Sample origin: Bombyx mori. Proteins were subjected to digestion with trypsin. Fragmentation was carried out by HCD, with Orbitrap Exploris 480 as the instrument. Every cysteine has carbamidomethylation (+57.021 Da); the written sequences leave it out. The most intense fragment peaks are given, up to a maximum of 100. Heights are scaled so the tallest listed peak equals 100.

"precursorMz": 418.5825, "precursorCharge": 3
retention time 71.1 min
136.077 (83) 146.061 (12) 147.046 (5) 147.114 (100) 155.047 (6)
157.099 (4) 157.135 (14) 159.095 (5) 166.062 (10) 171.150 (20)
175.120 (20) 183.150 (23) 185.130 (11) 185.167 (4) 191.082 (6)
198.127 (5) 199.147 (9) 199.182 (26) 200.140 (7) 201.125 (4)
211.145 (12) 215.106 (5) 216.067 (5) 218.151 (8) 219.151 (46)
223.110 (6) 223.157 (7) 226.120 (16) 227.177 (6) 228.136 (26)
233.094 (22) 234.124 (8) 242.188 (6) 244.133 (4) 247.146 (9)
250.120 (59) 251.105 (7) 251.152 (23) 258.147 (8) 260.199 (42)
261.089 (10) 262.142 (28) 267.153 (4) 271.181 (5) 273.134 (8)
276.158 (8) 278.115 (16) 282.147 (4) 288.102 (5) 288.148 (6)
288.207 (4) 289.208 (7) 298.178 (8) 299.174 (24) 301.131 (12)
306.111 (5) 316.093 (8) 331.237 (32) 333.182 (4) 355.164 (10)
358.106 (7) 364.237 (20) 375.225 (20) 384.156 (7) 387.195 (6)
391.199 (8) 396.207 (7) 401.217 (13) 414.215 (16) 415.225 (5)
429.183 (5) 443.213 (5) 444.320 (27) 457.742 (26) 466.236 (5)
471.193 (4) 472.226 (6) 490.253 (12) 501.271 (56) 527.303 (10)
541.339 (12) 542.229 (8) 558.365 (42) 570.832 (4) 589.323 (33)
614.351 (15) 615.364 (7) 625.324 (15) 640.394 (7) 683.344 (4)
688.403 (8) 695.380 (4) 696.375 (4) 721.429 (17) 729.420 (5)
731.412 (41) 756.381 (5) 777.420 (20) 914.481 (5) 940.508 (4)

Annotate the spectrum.
mz,ion
147.114,y1
136.077,imm. Y
501.271,y4
199.182,a2
457.742,y7 2+
777.420,y6
364.237,int LLH
414.215,int LHY
614.351,y5
355.164,int PQE
527.303,int LLHY
276.158,y2
258.147,y2-H2O
640.394,b5
387.195,y3-NH3
227.177,b2
914.481,y7
570.832,y9 2+

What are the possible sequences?
1. ILLHYLPQEK [confident, 99%]
Probably co-isolated: NYNLALK, charge 2, m/z 418.24; its peaks: y2 260.199, b2 278.115, y3 331.237, y4 444.320, y5 558.365, y6 721.429